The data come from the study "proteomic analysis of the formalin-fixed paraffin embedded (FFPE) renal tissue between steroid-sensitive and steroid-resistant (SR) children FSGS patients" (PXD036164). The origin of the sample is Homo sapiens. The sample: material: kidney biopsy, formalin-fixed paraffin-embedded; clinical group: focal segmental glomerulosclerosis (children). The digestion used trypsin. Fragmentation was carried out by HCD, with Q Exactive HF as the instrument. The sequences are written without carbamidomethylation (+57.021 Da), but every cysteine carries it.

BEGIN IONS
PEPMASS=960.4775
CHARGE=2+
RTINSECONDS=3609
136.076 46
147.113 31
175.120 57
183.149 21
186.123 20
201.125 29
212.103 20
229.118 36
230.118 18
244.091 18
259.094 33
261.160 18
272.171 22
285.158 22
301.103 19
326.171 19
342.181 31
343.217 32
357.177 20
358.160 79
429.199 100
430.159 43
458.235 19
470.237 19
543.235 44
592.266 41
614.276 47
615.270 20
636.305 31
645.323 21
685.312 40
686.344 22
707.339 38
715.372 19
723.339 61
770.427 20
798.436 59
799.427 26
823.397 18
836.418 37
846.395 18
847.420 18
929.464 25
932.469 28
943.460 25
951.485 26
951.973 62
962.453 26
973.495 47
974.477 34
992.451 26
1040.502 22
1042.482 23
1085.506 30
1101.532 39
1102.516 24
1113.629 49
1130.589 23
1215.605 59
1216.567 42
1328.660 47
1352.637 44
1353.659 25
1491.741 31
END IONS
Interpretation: [Formyl]-SLEAYLNQHLSGFGAER
Est. probability: 85%
Runners-up: something else, probability 15%
Modified residues: formylation on the N-terminus
Calculated mass: 1918.9173 Da
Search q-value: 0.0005
Source protein: Acyl-CoA dehydrogenase family member 11 (ACAD11, Q709F0)
Organism: Homo sapiens
Stretches of unproven order: S1-L2, G12-E16
Annotation:
mz,ion
136.076,immonium Y
175.120,y1
201.125,a2
229.118,b2
358.160,b3
429.199,b4
592.266,b5
636.305,y6
723.339,y7
836.418,y8
846.395,y15++
973.495,y9
1101.532,y10
1215.605,y11
1328.660,y12
1491.741,y13